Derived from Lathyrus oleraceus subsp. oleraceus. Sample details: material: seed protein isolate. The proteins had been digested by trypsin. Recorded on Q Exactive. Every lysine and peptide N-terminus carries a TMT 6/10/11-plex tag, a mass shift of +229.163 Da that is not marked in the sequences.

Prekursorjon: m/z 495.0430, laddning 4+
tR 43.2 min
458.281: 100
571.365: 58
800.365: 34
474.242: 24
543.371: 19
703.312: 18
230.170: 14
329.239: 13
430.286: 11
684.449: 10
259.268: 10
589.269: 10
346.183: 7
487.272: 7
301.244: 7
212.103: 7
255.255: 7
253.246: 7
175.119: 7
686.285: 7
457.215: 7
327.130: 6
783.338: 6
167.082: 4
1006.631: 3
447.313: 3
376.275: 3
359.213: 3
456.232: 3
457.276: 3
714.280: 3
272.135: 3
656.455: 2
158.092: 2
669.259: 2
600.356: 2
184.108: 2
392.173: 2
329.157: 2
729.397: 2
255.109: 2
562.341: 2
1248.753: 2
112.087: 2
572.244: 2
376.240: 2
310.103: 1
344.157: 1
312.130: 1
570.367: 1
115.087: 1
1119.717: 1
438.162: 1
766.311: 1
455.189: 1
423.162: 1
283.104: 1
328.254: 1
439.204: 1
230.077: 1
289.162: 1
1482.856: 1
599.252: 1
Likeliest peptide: EQIEELSKN(deam)AK
Certainty: 0.90
Elemental formula: C78[13C]12H152N17[15N]3O28
Calculated monoisotopic mass: 1976.1399 Da
Mass error: +1.5 ppm
Intensity explained: 12%
Cleavages seen: 9 of 10
Precursor neutral mass: 1976.143 Da
Residues the ladder does not order: S7-K8
Interpreted peaks: 230.170 -> whole tag | 430.286 -> y2-NH3 | 487.272 -> b2 | 1006.631 -> y5 | 447.313 -> y2 | 376.275 -> y1 | 359.213 -> b1 | 600.356 -> b3 | 729.397 -> b4 | 562.341 -> y3 | 1248.753 -> y7 | 1119.717 -> y6